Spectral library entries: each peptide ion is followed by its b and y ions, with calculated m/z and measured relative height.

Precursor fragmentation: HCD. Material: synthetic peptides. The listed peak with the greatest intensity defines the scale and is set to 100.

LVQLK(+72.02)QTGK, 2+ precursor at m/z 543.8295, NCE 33
147.113 24 y(1)
204.134 18 y(2)
213.160 40 b(2)
305.182 33 y(3)
317.182 5 y(5)(2+)
341.218 25 b(3)
373.724 2 y(6)(2+)
433.241 33 y(4)
437.753 7 y(7)(2+)
442.266 14 b(7)(2+)
454.302 2 b(4)
487.287 14 y(8)(2+)
633.357 64 y(5)
654.419 2 b(5)
746.441 77 y(6)
874.499 100 y(7)
973.568 17 y(8)

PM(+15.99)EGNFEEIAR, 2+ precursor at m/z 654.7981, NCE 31
175.119 88 y(1)
245.095 70 b(2)
246.156 8 y(2)
359.240 21 y(3)
374.138 20 b(3)
431.159 7 b(4)
468.233 5 y(8)(2+)
488.283 24 y(4)
545.202 5 b(5)
606.272 13 y(10)(2+)
617.325 37 y(5)
692.271 5 b(6)
764.394 40 y(6)
821.313 9 b(7)
878.437 15 y(7)
935.458 64 y(8)
950.356 4 b(8)
1063.440 2 b(9)
1064.501 100 y(9)
1134.477 1 b(10)
1211.536 19 y(10)

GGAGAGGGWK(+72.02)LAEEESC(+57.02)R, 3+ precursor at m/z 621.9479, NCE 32
115.050 14 b(2)
175.119 100 y(1)
186.087 36 b(3)
243.109 21 b(4)
314.146 21 b(5)
371.167 15 b(6)
422.182 2 y(3)
428.189 9 b(7)
436.206 6 b(10)(2+)
440.677 7 y(7)(2+)
657.310 1 b(14)(2+)
871.406 26 b(10)
984.490 10 b(11)
1055.527 2 b(12)
1184.569 6 b(13)
1313.612 2 b(14)
1550.690 1 y(13)

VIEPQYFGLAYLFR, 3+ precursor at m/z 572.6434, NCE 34
175.119 30 y(1)
213.160 22 b(2)
299.671 3 y(4)(2+)
322.187 19 y(2)
342.202 9 b(3)
435.271 45 y(3)
567.314 11 b(5)
598.335 78 y(4)
669.372 100 y(5)
730.377 21 b(6)
782.456 22 y(6)
839.477 92 y(7)
934.467 14 b(8)
986.546 34 y(8)
1149.609 15 y(9)
1277.668 5 y(10)

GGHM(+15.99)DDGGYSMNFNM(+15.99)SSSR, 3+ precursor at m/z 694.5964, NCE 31
115.050 7 b(2)
175.119 100 y(1)
200.076 1 b(4)(2+)
252.109 6 b(3)
292.129 15 y(5)(2+)
349.183 7 y(3)
372.124 1 b(8)(2+)
399.145 2 b(4)
436.215 23 y(4)
453.656 2 b(9)(2+)
479.706 3 y(8)(2+)
497.172 8 b(10)(2+)
514.171 1 b(5)
562.692 3 b(11)(2+)
583.250 17 y(5)
588.742 2 y(10)(2+)
629.198 9 b(6)
697.293 25 y(6)
727.295 2 y(13)(2+)
743.241 28 b(8)
750.269 2 b(14)(2+)
844.362 21 y(7)
906.305 9 b(9)
958.405 19 y(8)
993.337 10 b(10)
1089.445 2 y(9)
1176.477 3 y(10)
1238.420 8 b(12)

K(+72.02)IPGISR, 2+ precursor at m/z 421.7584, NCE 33
175.119 10 y(1)
262.151 2 y(2)
265.158 12 y(5)(2+)
314.207 3 b(2)
375.235 2 y(3)
432.257 11 y(4)
529.309 100 y(5)
642.393 2 y(6)

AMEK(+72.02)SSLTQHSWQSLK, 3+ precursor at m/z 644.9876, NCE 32
147.113 60 y(1)
203.085 77 b(2)
260.197 46 y(2)
310.141 1 b(5)(2+)
332.127 17 b(3)
347.229 17 y(3)
443.233 25 y(7)(2+)
475.287 12 y(4)
557.786 14 y(9)(2+)
619.276 5 b(5)
657.844 30 y(11)(2+)
661.367 21 y(5)
701.360 100 y(12)(2+)
748.399 61 y(6)
793.867 3 b(13)(2+)
801.418 58 y(13)(2+)
865.939 95 y(14)(2+)
885.458 46 y(7)
931.459 6 y(15)(2+)
1013.516 21 y(8)
1114.564 15 y(9)
1227.648 4 y(10)
1314.680 7 y(11)
1401.712 9 y(12)

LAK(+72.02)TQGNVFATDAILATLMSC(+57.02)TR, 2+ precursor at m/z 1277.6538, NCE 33
175.119 35 y(1)
185.128 11 b(2)
276.167 18 y(2)
385.245 100 b(3)
486.292 23 b(4)
614.351 10 b(5)
671.372 9 b(6)
785.415 17 b(7)
884.484 23 b(8)
1031.552 10 b(9)

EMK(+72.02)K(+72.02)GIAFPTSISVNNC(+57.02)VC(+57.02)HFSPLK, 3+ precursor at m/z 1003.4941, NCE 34
147.113 25 y(1)
260.197 8 y(2)
261.090 6 b(2)
357.250 58 y(3)
444.282 54 y(4)
461.206 100 b(3)
591.350 26 y(5)
661.323 9 b(4)
718.344 15 b(5)
728.409 34 y(6)
831.428 11 b(6)
888.440 11 y(7)
902.465 13 b(7)
980.474 7 y(17)(2+)
1049.534 8 b(8)
1146.586 13 b(9)
1209.566 14 b(20)(2+)
1261.582 27 y(10)
1375.625 32 y(11)